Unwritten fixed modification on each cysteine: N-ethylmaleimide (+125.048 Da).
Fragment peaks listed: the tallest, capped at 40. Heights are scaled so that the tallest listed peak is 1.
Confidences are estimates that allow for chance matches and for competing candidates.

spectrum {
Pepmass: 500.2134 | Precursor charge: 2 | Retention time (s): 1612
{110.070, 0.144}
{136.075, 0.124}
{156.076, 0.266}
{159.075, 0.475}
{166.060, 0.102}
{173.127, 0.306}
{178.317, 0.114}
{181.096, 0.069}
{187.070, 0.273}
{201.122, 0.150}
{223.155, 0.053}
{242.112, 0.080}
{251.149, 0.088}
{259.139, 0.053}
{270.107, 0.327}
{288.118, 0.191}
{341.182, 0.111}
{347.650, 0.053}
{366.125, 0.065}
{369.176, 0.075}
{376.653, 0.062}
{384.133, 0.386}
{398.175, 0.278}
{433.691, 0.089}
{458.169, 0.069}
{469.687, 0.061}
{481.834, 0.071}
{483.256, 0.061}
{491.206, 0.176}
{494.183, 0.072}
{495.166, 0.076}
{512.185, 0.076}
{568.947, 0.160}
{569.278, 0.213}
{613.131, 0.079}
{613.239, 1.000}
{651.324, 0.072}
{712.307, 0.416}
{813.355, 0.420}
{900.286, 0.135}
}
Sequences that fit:
1. DATVTQCH (prob. 0.99)
Modified residues: only the fixed ones; Molecular formula: C40H62N12O16S; Bond coverage: 5 of 7; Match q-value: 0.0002; Precursor neutral mass: 998.412 Da; Peptide ends: one end was not made by the enzyme
Peaks accounted for:
- 110.07: imm H
- 156.08: y1
- 159.08: a2
- 173.13: internal TV-CO
- 187.07: b2
- 201.12: internal TV
- 270.11: b3-H2O
- 288.12: b3
- 347.65: y5-H2O(2+)
- 366.13: y2-H2O
- 369.18: b4-H2O
- 384.13: y2
- 398.18: y6-H2O(2+)
- 433.69: y7-H2O(2+)
- 458.17: internal TQC
- 491.21: precursor-H2O(2+)
- 494.18: y3-H2O
- 495.17: y3-NH3
- 613.24: y4
- 712.31: y5
- 813.36: y6

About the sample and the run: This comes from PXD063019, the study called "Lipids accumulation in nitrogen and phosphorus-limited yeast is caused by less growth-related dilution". Species in the dataset: Yarrowia lipolytica and Rhodotorula toruloides. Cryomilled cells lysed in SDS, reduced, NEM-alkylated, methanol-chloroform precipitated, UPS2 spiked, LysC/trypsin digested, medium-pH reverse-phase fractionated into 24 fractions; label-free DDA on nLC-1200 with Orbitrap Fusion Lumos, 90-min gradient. The sample: strain: IFO0880; material: cells; method: label-free data-dependent acquisition, Orbitrap Fusion Lumos. The proteins underwent trypsin digestion. Fragmented by HCD.